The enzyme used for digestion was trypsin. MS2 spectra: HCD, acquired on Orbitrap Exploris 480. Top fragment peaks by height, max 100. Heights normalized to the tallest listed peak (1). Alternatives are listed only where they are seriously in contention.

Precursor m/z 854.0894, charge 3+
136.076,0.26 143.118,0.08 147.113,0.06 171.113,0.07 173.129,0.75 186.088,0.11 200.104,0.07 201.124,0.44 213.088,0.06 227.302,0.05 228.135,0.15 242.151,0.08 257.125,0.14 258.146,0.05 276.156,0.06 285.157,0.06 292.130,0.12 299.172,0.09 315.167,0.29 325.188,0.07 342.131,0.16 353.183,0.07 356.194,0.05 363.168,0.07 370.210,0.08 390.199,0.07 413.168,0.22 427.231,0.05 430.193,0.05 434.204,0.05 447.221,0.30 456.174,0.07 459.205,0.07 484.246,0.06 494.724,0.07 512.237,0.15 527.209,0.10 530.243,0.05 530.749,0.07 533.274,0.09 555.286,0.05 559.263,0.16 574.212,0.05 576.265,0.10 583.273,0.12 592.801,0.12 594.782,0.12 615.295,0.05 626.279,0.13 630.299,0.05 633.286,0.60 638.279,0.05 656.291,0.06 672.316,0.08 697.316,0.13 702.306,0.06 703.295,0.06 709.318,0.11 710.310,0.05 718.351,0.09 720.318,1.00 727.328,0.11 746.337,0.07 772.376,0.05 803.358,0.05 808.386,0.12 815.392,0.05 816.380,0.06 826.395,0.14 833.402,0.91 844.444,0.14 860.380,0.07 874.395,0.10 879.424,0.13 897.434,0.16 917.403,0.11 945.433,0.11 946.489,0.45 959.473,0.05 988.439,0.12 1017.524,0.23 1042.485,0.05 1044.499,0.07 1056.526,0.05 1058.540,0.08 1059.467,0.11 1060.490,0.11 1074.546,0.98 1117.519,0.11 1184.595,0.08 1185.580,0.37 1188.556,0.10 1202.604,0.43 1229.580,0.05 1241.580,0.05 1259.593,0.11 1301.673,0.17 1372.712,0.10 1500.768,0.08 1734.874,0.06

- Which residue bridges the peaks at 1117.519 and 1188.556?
  The spacing of 71.037 matches alanine (A), whose residue mass is 71.037.

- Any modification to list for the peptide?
  No.

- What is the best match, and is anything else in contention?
  * SINPDEAVAYGAAVQGAILSGEGNEK [firm, 99%]

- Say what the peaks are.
  147.113 y1, 276.156 y2, 390.199 y3, 447.221 y4, 576.265 y5, 633.286 y6, 720.318 y7, 833.402 y8, 946.489 y9, 1017.524 y10, 1074.546 y11, 1202.604 y12, 1301.673 y13, 1372.712 y14, 1500.768 y16, 1734.874 y18, 201.124 b2, 315.167 b3, 656.291 b6, 727.328 b7, 826.395 b8, 897.434 b9, 1060.490 b10, 1117.519 b11, 1188.556 b12, 1259.593 b13, 258.146 y2-H2O, 430.193 y4-NH3, 702.306 y7-H2O, 703.295 y7-NH3, 815.392 y8-H2O, 816.380 y8-NH3, 1056.526 y11-H2O, 1184.595 y12-H2O, 1185.580 y12-NH3, 592.801 y12-H2O++, 638.279 b6-H2O, 709.318 b7-H2O, 808.386 b8-H2O, 879.424 b9-H2O, 1042.485 b10-H2O, 1241.580 b13-H2O, 173.129 a2, 143.118 AV-CO internal, 171.113 AV internal, 186.088 QG internal, 200.104 GAA internal, 213.088 PD internal, 228.135 IN internal, 242.151 AVA internal, 257.125 QGA internal, 285.157 VQG internal, 292.130 AYG internal, 299.172 AVQ internal, 325.188 INP internal, 342.131 PDE internal, 356.194 AVQG internal, 363.168 AYGA internal, 370.210 AAVQ internal, 413.168 PDEA internal, 456.174 NPDE internal, 512.237 PDEAV internal, 583.273 PDEAVA internal, 136.076 Imm-Y

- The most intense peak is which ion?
  Assignment for m/z 720.318: y7, i.e. the last 7 residues (SGEGNEK), charge 1+.

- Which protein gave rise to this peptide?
  Heat shock 70 kDa protein 1 (HSP70-1, P22953), residues 368 to 393 (not unique: other genes encoding it, 1).